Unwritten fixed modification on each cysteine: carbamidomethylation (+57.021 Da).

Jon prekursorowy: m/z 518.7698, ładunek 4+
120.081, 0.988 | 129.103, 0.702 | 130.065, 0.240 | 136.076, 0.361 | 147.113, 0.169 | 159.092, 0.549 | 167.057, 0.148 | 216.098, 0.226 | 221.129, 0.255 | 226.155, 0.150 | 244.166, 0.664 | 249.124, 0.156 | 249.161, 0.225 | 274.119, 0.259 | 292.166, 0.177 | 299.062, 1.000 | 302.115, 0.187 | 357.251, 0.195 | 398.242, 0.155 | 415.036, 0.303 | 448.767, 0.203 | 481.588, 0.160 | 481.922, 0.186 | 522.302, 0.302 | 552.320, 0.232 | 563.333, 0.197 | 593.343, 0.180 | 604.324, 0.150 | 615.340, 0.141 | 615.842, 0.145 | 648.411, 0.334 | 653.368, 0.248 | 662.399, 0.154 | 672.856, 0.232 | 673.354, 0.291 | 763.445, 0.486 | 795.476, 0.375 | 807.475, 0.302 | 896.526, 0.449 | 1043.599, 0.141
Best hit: NEEGKAVDWFTFYKLPK
Probability: 99%
Close rivals: none
Molecular formula: C99H142N22O27
Theoretical neutral mass: 2071.0415 Da
Precursor mass error: +4.2 ppm
Intensity explained: 68%
Backbone bonds with an ion: 10 of 16
Taxon: Homo sapiens
Observed mass: 2071.050 Da
Order not fixed by the main ion series: N1-A6, Y13-K14
Assignments: 147.113 y1 | 244.166 y2 | 357.251 y3 | 648.411 y5 | 795.476 y6 | 398.242 y6^2+ | 896.526 y7 | 448.767 y7^2+ | 1043.599 y8 | 522.302 y8^2+ | 615.340 y9^2+ | 672.856 y10^2+ | 481.922 y11^3+ | 129.103 y1-H2O | 226.155 y2-H2O | 216.098 a2 | 221.129 int. FT-CO | 249.124 int. FT | 274.119 int. DW-CO | 292.166 int. YK | 302.115 int. DW | 552.320 int. FYKL | 120.081 imm. F | 136.076 imm. Y | 159.092 imm. W | 615.842 y9^2+ iso1 | 673.354 y10^2+ iso1

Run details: The analysed material came from Homo sapiens. The digest was prepared with trypsin. Fragmentation | HCD.